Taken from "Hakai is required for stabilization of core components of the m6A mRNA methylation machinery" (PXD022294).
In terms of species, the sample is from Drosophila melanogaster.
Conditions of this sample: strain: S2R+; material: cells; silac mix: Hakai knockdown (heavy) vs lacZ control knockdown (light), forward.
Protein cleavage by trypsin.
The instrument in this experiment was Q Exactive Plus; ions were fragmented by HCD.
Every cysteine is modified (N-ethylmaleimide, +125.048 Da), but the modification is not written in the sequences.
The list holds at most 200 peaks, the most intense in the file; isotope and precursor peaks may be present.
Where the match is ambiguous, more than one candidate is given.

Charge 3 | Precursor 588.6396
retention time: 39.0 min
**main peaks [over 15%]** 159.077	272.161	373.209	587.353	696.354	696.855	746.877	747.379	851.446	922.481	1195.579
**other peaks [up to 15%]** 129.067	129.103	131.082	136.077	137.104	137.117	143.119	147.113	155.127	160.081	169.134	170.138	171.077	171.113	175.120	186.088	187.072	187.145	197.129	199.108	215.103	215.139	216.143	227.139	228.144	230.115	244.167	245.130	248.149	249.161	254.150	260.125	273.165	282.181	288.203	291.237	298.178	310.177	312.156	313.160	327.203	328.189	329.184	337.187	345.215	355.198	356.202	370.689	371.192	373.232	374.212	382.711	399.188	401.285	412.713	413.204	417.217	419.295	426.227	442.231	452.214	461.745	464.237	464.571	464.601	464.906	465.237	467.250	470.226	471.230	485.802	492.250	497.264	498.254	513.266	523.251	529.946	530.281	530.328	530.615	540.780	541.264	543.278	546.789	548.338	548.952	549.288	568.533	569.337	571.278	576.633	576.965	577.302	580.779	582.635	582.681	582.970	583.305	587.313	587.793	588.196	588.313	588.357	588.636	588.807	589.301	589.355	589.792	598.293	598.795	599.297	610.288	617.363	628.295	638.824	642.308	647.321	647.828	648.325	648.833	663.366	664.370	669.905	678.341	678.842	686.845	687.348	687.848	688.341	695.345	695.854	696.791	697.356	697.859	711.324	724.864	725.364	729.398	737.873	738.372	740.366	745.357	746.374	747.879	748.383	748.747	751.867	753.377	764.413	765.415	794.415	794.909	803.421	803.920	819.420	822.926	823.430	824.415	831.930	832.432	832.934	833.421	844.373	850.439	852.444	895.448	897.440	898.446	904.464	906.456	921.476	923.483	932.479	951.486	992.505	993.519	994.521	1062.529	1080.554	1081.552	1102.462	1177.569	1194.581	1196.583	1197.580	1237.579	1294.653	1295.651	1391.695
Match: TGLTPVDSAASTDEQK(+8)K(+8)
Match probability: 99%
Molecular formula: C60[13C]12H122N16[15N]4O30; Calculated mass: 1762.8920 Da; Bond coverage: 16 of 16; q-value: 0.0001; Protein match: GH11341p (Rpn5, Q9V3Z4); Position in protein: 257-273; Organism: Drosophila melanogaster; Precursor neutral mass: 1762.897 Da; Residues the ladder does not order: none
Fragment assignments: 696.354 = y13²⁺ | 696.855 = y13²⁺+i | 746.877 = y14²⁺ | 747.379 = y14²⁺+i | 272.161 = b3 | 159.077 = b2 | 1195.579 = y11 | 922.481 = y8 | 851.446 = y7 | 373.209 = b4 | 169.134 = int(PV-CO) | 697.356 = y13²⁺+2i | 355.198 = b4-H2O | 197.129 = int(PV) | 312.156 = int(PVD) | 215.139 = int(LT) | 747.879 = y14²⁺+2i | 1080.554 = y10 | 598.293 = y11²⁺ | 687.348 = y13-H2O²⁺ | 1196.583 = y11+i | 137.117 = y1-H2O | 582.635 = precursor-H2O³⁺ | 647.828 = y12²⁺ | 131.082 = a2 | 582.970 = precursor-H2O³⁺+i | 993.519 = y9 | 831.930 = y16²⁺ | 187.145 = int(LT-CO) | 764.413 = y6 | 687.848 = y13-H2O²⁺+i | 155.127 = y1 | 737.873 = y14-H2O²⁺ | 548.338 = y4 | 697.859 = y13²⁺+3i | 498.254 = y14³⁺ | 663.366 = y5 | 832.432 = y16²⁺+i | 171.113 = int(GL) | 254.150 = b3-H2O | 852.444 = y7+i | 399.188 = int(PVDS) | 199.108 = int(TP) | 923.483 = y8+i | 426.227 = y7²⁺ | 1294.653 = y12 | 470.226 = int(PVDSA) | 598.795 = y11²⁺+i | 738.372 = y14-H2O²⁺+i | 461.745 = y8²⁺ | 803.421 = y15²⁺ | 794.415 = y15-H2O²⁺ | 648.325 = y12²⁺+i | 748.383 = y14²⁺+3i | 540.780 = y10²⁺ | 1081.552 = y10+i | 413.204 = int(TPVD) | 541.264 = int(PVDSAA) | 374.212 = b4+i | 1391.695 = y13 | 822.926 = y16-H2O²⁺ | 994.521 = y9+i | 273.165 = b3+i | 419.295 = y3 | 824.415 = b9-H2O | 291.237 = y2 | 753.377 = b8-H2O | 345.215 = a4 | 583.305 = precursor-H2O³⁺+2i | 143.119 = int(GL-CO) | 382.711 = y6²⁺ | 244.167 = a3 | 1295.651 = y12+i | 356.202 = b4-H2O+i | 160.081 = b2+i | 298.178 = int(TPV) | 1197.580 = y11+2i | 803.920 = y15²⁺+i | 170.138 = int(PV-CO)+i | 530.328 = y4-H2O | 1177.569 = y11-H2O | 765.415 = y6+i | 895.448 = b10-H2O | 648.833 = y12²⁺+2i | 215.103 = int(VD) | 313.160 = int(PVD)+i | 216.143 = int(LT)+i | 401.285 = y3-H2O | 904.464 = y8-H2O | 832.934 = y16²⁺+2i | 417.217 = y7-H2O²⁺ | 664.370 = y5+i | 497.264 = y9²⁺ | 588.636 = precursor³⁺ | 260.125 = int(AST) | 230.115 = int(SAA) | 638.824 = y12-H2O²⁺ | 599.297 = y11²⁺+2i | 823.430 = y16-H2O²⁺+i | 471.230 = int(PVDSA)+i